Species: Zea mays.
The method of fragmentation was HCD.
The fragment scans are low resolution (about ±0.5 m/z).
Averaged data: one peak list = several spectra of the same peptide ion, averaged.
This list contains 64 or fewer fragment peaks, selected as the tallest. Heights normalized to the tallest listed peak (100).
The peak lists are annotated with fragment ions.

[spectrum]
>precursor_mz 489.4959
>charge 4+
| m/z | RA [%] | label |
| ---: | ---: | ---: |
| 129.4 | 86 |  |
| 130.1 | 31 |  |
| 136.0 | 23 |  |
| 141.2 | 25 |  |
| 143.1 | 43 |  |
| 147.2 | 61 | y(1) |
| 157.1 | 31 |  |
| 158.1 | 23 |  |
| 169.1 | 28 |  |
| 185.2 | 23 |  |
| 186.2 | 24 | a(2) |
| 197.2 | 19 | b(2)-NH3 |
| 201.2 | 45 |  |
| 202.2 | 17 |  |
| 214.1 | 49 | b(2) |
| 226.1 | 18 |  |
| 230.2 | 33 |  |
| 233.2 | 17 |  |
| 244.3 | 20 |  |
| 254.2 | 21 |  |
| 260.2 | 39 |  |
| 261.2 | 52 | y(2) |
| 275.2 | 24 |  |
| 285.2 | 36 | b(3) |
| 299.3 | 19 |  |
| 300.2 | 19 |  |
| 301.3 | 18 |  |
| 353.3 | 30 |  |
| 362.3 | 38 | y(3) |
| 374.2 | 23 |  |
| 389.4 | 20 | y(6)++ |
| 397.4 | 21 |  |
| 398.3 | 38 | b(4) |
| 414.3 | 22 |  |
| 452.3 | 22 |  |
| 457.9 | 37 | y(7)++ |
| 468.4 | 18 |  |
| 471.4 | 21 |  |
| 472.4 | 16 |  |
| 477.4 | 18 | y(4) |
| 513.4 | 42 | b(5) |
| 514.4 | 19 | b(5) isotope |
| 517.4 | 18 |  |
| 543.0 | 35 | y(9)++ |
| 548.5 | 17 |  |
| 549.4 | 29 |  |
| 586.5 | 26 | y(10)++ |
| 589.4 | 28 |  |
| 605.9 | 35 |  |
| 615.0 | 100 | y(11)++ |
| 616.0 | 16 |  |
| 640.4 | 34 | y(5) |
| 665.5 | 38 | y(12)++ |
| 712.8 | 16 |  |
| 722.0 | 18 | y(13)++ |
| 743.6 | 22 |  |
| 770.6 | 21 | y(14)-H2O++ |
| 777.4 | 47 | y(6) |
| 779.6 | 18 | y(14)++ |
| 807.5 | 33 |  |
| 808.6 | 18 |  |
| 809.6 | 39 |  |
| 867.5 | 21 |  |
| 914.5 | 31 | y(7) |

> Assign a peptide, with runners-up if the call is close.
1. VNAIDLTGSGIHHYDTNK	near certain